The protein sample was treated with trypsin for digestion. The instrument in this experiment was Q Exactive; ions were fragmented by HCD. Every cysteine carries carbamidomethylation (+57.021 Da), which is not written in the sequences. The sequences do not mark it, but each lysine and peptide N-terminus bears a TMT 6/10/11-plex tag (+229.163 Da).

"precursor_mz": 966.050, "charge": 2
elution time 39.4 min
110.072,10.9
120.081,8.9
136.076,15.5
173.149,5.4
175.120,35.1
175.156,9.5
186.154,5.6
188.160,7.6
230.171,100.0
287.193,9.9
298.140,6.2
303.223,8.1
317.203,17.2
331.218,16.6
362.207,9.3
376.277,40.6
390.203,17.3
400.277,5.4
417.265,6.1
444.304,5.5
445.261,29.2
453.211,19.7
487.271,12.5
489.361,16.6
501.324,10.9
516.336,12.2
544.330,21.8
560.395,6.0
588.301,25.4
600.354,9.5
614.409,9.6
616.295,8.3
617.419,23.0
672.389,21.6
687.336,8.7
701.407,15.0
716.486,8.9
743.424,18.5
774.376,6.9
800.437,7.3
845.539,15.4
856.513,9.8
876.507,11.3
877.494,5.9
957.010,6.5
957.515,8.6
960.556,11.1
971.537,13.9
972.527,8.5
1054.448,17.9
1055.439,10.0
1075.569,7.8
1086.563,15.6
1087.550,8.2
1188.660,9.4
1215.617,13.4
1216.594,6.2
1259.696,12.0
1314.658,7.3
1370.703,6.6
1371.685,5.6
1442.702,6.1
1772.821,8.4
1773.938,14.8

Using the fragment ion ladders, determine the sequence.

Since the precursor at m/z 966.050 has charge 2+, its neutral mass is 1930.085 Da.

The y series is read from the C-terminus and starts from water plus a proton (19.018):
y1 376.277: +357.259 = K(+229.16)
y2 489.361: +113.084 = L/I
y3 560.395: +71.034 = A
y4 617.419: +57.024 = G
y5 716.486: +99.067 = V
y6 845.539: +129.053 = E
y7 960.556: +115.017 = D
y8 1075.569: +115.013 = D
y9 1188.660: +113.091 = L/I
y10 1259.696: +71.036 = A
The last y ion falls 671.40 short of MH+, which corresponds to a gap that this step does not resolve

We read the b series from the N-terminus, starting from a proton (1.007):
b1 317.203: +316.196 = S with the terminal +229.16
b2 445.261: +128.058 = Q
b3 544.330: +99.069 = V
b4 672.389: +128.059 = Q
b5 743.424: +71.035 = A
b6 856.513: +113.089 = L/I
b7 971.537: +115.024 = D
b8 1086.563: +115.026 = D
b9 1215.617: +129.054 = E

matched_peptide = SQVQALDDEVGALK; calculated_mass = 1930.078 Da. The steps do not tell L from I, so the letters chosen there are not shown by the ladders.

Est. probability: 0.99
Peak assignments: [(376.277, "y1"), (489.361, "y2"), (560.395, "y3"), (617.419, "y4"), (716.486, "y5"), (845.539, "y6"), (960.556, "y7"), (1075.569, "y8"), (1188.660, "y9"), (1259.696, "y10"), (317.203, "b1"), (445.261, "b2"), (544.330, "b3"), (672.389, "b4"), (743.424, "b5"), (856.513, "b6"), (971.537, "b7"), (1086.563, "b8"), (1215.617, "b9"), (1314.658, "b10"), (1371.685, "b11"), (417.265, "a2"), (516.336, "a3"), (230.171, "tag ion")]